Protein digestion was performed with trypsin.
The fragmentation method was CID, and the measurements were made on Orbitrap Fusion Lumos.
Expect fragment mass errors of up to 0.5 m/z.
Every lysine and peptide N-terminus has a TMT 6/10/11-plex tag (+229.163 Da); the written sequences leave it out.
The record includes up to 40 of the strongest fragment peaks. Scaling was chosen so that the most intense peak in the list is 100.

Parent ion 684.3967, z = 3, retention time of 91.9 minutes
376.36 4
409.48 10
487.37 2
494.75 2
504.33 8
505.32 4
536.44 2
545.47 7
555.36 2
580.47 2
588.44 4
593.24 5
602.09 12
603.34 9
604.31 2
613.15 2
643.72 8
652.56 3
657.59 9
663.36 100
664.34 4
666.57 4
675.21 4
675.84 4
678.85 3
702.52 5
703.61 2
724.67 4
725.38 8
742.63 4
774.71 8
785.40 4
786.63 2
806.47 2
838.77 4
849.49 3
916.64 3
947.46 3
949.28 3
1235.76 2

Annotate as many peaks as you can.
376.36: y1, 504.33: y2, 849.49: y5, 409.48: b3²⁺, 545.47: b6²⁺, 602.09: b7²⁺, 725.38: b9²⁺, 774.71: b10²⁺, 838.77: b11²⁺, 580.47: y8-H2O²⁺

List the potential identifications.
1) KDDGNTIM(ox)VVQK: 0.99

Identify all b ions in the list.
b3, b6, b7, b9, b10 and b11.

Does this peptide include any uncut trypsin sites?
Yes, 1; the enzyme did not cut after K1.